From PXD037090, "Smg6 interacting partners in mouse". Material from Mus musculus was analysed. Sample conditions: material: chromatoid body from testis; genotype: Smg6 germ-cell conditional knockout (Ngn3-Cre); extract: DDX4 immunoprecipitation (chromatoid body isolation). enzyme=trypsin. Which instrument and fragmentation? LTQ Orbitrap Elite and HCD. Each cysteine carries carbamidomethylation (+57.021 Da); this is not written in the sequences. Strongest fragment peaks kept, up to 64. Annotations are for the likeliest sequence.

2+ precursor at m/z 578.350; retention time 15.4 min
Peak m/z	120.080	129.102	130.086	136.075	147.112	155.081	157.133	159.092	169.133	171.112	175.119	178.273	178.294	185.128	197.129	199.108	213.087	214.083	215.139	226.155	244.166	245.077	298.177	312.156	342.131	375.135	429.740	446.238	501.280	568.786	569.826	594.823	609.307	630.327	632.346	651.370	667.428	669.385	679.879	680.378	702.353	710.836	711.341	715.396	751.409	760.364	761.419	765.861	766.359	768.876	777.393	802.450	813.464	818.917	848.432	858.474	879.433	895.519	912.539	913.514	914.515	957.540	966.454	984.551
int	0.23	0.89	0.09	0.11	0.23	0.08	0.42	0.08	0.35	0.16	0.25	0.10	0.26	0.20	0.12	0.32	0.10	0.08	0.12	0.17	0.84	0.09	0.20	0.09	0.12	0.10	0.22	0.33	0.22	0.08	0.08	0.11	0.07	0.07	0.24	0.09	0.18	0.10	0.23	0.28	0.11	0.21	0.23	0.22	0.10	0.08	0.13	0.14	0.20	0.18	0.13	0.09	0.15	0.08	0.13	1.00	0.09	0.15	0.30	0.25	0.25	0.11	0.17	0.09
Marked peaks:
- 147.112: y1 +K
- 244.166: y2 +P
- 914.515: y9
- 813.464: b8
- 912.539: b9 +V
- 129.102: y1-H2O
- 130.086: y1-NH3
- 226.155: y2-H2O
Match: KINGMVGLVPK
Certainty: probable, 90%
Share of listed intensity explained: 23%
Cleavages seen: 4 of 10
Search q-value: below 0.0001
Organism: Mus musculus